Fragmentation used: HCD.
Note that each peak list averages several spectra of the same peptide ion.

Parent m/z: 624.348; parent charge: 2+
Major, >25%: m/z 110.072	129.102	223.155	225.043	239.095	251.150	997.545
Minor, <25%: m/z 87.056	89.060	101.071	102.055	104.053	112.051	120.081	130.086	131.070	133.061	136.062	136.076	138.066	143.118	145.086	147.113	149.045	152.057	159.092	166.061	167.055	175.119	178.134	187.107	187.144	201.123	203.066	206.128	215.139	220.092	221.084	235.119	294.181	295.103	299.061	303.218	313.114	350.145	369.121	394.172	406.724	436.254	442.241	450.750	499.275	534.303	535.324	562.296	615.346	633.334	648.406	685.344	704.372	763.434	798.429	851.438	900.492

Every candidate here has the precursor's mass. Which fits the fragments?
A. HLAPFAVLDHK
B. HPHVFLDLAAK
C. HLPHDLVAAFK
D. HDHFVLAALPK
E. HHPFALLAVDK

Final answer: C, HLPHDLVAAFK.

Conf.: very strong
Annotation:
- imm(H), 110.072
- imm(F), 120.081
- y1-H2O, 129.102
- y1-NH3, 130.086
- y1, 147.113
- a2, 223.155
- int PH, 235.119
- b2, 251.150
- y2, 294.181
- int PHD, 350.145
- b7²⁺, 406.724
- y4, 436.254
- b8²⁺, 442.241
- y8²⁺, 450.750
- y9²⁺, 499.275
- y5, 535.324
- int PHDLV, 562.296
- prec-H2O²⁺, 615.346
- int PHDLVA, 633.334
- y6, 648.406
- y7, 763.434
- y8, 900.492
- y9, 997.545